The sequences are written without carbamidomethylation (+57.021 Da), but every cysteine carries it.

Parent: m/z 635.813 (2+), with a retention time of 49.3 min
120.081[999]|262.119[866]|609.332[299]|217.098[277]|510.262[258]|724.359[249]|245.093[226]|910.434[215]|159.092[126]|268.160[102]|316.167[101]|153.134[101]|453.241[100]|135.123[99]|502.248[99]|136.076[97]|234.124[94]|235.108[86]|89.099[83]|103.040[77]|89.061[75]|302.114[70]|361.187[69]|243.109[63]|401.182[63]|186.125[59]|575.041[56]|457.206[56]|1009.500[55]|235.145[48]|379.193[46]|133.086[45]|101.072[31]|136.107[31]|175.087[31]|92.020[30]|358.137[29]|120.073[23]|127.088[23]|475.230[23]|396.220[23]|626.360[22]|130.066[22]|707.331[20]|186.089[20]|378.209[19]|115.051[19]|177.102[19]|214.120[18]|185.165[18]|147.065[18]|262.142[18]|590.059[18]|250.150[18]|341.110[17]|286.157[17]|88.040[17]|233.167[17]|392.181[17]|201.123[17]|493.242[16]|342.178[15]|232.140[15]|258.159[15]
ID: FNVWDVGGQDK[+6.0201]
Certainty: 0.99
Could also be: -
PTMs: a heavy SILAC label on K11
Elemental formula: C51[13C]6H81N15O18
Matched intensity: 75%
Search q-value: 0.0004
Protein: ADP-ribosylation factor 6 (Arf6, P62331)
Taxon: Mus musculus
Observed mass: 1269.611 Da
Matched peaks: 88.040 -> D immonium | 101.072 -> Q immonium | 115.051 -> GG internal | 120.081 -> F immonium | 135.123 -> y1-H2O | 136.107 -> y1-NH3 | 153.134 -> y1 | 159.092 -> W immonium | 186.089 -> GQ internal | 186.125 -> NV-CO internal | 214.120 -> NV internal | 234.124 -> a2 | 243.109 -> GGQ internal | 245.093 -> b2-NH3 | 250.150 -> y2-H2O | 258.159 -> VW-CO internal | 262.119 -> b2 | 268.160 -> y2 | 286.157 -> VW internal | 302.114 -> WD internal | 342.178 -> VGGQ internal | 358.137 -> GGQD internal | 361.187 -> b3 | 378.209 -> y3-H2O | 379.193 -> y3-NH3 | 396.220 -> y3 | 401.182 -> VWD internal | 453.241 -> y4 | 510.262 -> y5 | 609.332 -> y6 | 707.331 -> y7-NH3 | 724.359 -> y7 | 910.434 -> y8 | 1009.500 -> y9

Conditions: Taxon: Mus musculus. The digest was prepared with trypsin. Fragmentation type: HCD.